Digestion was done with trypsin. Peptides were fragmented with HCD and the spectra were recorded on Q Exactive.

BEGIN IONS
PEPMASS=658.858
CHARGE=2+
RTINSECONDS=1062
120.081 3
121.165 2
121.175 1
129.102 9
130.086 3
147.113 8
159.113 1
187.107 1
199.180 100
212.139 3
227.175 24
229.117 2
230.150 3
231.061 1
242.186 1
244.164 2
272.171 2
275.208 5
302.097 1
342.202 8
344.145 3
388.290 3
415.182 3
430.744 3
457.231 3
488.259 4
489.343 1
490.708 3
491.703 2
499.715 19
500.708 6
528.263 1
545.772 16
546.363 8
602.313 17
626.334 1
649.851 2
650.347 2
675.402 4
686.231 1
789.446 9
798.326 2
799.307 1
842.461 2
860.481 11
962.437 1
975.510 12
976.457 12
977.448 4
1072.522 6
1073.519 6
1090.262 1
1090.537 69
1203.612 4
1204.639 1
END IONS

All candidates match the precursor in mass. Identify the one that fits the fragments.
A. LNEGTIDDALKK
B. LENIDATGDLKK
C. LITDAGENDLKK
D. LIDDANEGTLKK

LIDDANEGTLKK, candidate D.

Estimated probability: 0.99
Identified fragments: 147.113: y1, 275.208: y2, 388.290: y3, 489.343: y4, 546.363: y5, 675.402: y6, 789.446: y7, 860.481: y8, 430.744: y8^2, 975.510: y9, 488.259: y9^2, 1090.537: y10, 545.772: y10^2, 1203.612: y11, 602.313: y11^2, 227.175: b2, 342.202: b3, 457.231: b4, 528.263: b5, 129.102: y1-H2O, 130.086: y1-NH3, 1072.522: y10-H2O, 1073.519: y10-NH3, 199.180: a2, 649.851: parent-H2O^2, 650.347: parent-NH3^2, 229.117: internal ID, 231.061: internal DD, 242.186: internal LK, 302.097: internal DDA, 344.145: internal IDD, 415.182: internal IDDA